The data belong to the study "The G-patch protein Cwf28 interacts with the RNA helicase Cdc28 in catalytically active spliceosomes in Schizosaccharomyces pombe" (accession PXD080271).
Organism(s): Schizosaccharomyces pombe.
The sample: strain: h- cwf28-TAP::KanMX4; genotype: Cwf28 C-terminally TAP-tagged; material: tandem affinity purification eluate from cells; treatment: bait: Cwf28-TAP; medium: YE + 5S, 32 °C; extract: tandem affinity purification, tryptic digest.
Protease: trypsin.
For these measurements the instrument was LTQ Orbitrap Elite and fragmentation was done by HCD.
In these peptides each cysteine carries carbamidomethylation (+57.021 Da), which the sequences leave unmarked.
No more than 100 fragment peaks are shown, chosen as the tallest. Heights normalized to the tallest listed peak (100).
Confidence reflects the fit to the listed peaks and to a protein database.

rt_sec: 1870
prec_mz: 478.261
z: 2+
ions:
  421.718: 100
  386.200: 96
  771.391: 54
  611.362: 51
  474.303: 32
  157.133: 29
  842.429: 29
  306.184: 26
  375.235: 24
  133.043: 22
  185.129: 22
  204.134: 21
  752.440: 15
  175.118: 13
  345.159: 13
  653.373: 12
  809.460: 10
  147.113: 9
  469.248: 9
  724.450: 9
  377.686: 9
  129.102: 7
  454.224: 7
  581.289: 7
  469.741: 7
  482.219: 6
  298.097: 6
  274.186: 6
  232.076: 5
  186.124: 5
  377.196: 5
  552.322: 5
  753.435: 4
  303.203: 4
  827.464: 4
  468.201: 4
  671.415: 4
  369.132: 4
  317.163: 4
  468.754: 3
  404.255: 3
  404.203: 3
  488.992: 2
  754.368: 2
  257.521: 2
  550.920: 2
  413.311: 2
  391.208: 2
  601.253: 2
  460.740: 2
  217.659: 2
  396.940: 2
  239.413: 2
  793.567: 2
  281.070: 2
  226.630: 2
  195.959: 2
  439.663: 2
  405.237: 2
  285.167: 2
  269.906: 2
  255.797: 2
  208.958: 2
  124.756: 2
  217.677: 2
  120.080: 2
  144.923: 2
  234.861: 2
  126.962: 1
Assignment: IACHVTVR (secure)
Formula: C40H70N14O11S; Intensity explained: 77%; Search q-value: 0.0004; Order not fixed by the main ion series: none
Peaks accounted for: 133.043 is imm(C(cam)), 157.133 is a2+, 175.118 is y1+, 185.129 is b2+, 232.076 is int. AC, 274.186 is y2+, 298.097 is int. CH, 306.184 is y5++, 317.163 is a3+, 345.159 is b3+, 369.132 is int. ACH, 375.235 is y3+, 377.196 is y6-H2O++, 377.686 is y6-NH3++, 386.200 is y6++, 391.208 is b7++, 421.718 is y7++, 454.224 is a4+, 468.201 is int. ACHV, 469.741 is precursor-NH3++, 474.303 is y4+, 482.219 is b4+, 581.289 is b5+, 611.362 is y5+, 754.368 is y6-NH3+, 771.391 is y6+, 842.429 is y7+
Probable second peptide in the scan: RQPGITVGK (2+, m/z 478.29): 147.113 is y1+, 204.134 is y2+, 285.167 is b2+, 303.203 is y3+, 552.322 is b5+, 653.373 is b6+, 752.440 is b7+, 809.460 is b8+